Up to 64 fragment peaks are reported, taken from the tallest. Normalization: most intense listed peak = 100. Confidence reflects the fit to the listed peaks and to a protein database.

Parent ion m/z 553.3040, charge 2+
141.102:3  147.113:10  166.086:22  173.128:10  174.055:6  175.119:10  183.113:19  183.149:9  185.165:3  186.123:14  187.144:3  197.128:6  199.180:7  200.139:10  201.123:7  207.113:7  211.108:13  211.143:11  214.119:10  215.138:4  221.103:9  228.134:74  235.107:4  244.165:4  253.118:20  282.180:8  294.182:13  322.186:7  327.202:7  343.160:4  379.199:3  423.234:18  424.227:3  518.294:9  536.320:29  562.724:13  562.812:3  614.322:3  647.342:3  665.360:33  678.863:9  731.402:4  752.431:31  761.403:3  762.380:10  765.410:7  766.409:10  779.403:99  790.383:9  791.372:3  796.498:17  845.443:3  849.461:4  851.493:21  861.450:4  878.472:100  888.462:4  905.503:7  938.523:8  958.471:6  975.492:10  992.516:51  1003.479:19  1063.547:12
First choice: INVNEITRF [99%]
Mods: none
Chemical formula: C49H80N14O15
Precursor error: +0.6 ppm
From protein: Probable ATP-dependent RNA helicase DDX10 (DDX10, Q13206)
Location: 63-71
Protein's organism: Homo sapiens
Order not shown by the fragments: none
Annotated peaks:
141.102:3[none]  147.113:10[none]  166.086:22[y1]  173.128:10[none]  174.055:6[none]  175.119:10[none]  183.113:19[none]  183.149:9[none]  185.165:3[none]  186.123:14[int. NV-CO]  187.144:3[int. IT-CO]  197.128:6[int. IT-H2O]  199.180:7[none]  200.139:10[a2]  201.123:7[none]  207.113:7[none]  211.108:13[b2-NH3]  211.143:11[none]  214.119:10[int. NV]  215.138:4[int. IT]  221.103:9[none]  228.134:74[b2]  235.107:4[none]  244.165:4[none]  253.118:20[none]  282.180:8[none]  294.182:13[none]  322.186:7[y2]  327.202:7[b3]  343.160:4[int. VNE]  379.199:3[none]  423.234:18[y3]  424.227:3[none]  518.294:9[none]  536.320:29[y4]  562.724:13[none]  562.812:3[none]  614.322:3[none]  647.342:3[none]  665.360:33[y5]  678.863:9[none]  731.402:4[none]  752.431:31[none]  761.403:3[none]  762.380:10[y6-NH3]  765.410:7[none]  766.409:10[b7-H2O]  779.403:99[y6]  790.383:9[none]  791.372:3[none]  796.498:17[none]  845.443:3[none]  849.461:4[none]  851.493:21[none]  861.450:4[y7-NH3]  878.472:100[y7]  888.462:4[none]  905.503:7[none]  938.523:8[none]  958.471:6[none]  975.492:10[y8-NH3]  992.516:51[y8]  1003.479:19[none]  1063.547:12[none]

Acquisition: Species sampled: Homo sapiens. Recorded for this sample: strain: NB4; material: cells; medium: RPMI-1640; method: label-free nanoLC-MS/MS, Q Exactive, Top10 HCD. Which fragmentation method? HCD.